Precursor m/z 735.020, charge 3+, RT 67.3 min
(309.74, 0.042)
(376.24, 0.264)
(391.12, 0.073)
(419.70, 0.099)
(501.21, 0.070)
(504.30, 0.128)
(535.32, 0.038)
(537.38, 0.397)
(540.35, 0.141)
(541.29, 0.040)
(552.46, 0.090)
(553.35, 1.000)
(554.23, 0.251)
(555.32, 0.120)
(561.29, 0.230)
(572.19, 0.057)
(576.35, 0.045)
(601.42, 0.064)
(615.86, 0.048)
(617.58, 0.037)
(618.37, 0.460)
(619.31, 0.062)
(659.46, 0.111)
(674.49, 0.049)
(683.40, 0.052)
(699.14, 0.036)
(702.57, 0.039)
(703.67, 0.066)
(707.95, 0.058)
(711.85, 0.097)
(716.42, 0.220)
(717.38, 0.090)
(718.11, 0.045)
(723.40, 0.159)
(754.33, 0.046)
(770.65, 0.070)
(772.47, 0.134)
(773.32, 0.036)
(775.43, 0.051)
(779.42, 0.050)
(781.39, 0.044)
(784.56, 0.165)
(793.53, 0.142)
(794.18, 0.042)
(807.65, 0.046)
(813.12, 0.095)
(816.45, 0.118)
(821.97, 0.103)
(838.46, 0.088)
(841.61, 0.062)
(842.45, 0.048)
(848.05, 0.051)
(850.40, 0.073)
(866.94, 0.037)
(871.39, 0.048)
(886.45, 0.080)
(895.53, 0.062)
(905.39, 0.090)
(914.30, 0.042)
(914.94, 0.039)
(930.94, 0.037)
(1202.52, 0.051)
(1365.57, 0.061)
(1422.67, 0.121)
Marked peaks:
* 309.74 = y4 2+
* 376.24 = y1
* 419.70 = y6 2+
* 504.30 = y2
* 535.32 = b12-H2O 2+
* 561.29 = y3
* 572.19 = b7
* 601.42 = y4-NH3
* 615.86 = y9 2+
* 618.37 = y4
* 619.31 = y4 M+1
* 659.46 = y10 2+
* 683.40 = b14 2+
* 711.85 = b15 2+
* 716.42 = y11 2+
* 754.33 = b9-H2O
* 772.47 = b9
* 773.32 = b9 M+1
* 781.39 = y5
* 784.56 = b16-H2O 2+
* 793.53 = b16 2+
* 813.12 = b17-H2O 2+
* 816.45 = y13 2+
* 821.97 = b17 2+
* 838.46 = y6
* 850.40 = b18 2+
* 866.94 = y14 2+
* 886.45 = b10
* 895.53 = y15 2+
* 905.39 = b19-H2O 2+
* 914.30 = b19 2+
* 930.94 = y16 2+
* 1202.52 = b13
* 1365.57 = b14
* 1422.67 = b15
Top candidate: IGGDAGTSLNSNDYGYGGQK[TMT6plex]
Confidence: 99%
Modified residues: a TMT 6/10/11-plex tag on K20
Elemental formula: C90[13C]4H144N25[15N]O35
Theoretical neutral mass: 2202.0392 Da
Intensity explained: 52%
Backbone bonds with an ion: 14 of 19
Protein: Far upstream element-binding protein 1 (FUBP1, Q96AE4)
Position in protein: 45-64
Taxon: Homo sapiens

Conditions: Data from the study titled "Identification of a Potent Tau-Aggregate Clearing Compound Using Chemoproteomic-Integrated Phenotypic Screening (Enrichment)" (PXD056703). Source species: Homo sapiens. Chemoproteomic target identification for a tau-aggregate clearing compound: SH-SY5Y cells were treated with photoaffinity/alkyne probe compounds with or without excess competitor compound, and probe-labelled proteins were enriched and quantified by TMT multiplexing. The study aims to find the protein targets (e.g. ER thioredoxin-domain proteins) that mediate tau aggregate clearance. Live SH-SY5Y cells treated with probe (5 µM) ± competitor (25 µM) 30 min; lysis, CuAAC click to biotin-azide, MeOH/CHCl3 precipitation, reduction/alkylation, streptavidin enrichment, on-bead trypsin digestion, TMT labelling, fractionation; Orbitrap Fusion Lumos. Sample details: strain: SH-SY5Y; material: cell lysate; extract: streptavidin enrichment of probe-labelled proteins. Cleaved with trypsin. Tandem mass spectra were obtained on Orbitrap Fusion Lumos by means of CID fragmentation. The fragment scans are low resolution (about ±0.5 m/z).